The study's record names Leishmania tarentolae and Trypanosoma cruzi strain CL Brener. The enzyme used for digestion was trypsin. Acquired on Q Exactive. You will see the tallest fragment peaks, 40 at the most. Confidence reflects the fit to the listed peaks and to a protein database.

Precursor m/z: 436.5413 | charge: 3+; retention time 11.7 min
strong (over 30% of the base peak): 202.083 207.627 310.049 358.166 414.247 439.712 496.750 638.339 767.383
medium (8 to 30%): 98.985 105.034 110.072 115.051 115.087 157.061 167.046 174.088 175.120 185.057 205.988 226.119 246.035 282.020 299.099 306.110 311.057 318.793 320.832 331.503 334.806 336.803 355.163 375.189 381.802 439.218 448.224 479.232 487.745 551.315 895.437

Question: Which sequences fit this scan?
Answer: SNNPQESHPAAR (confidence 99%)

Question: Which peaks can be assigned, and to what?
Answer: y1 at 175.12, y4 at 414.25, y4++ at 207.63, y6 at 638.34, y7 at 767.38, y8 at 895.44, y8++ at 448.22, y9++ at 496.75, y9+++ at 331.50, b2 at 202.08, y7-H2O++ at 375.19, y8-H2O++ at 439.22, y8-NH3++ at 439.71, y9-H2O++ at 487.75, b2-NH3 at 185.06, b3-NH3 at 299.10, a2 at 174.09, PQ internal at 226.12, PQE internal at 355.16, imm H at 110.07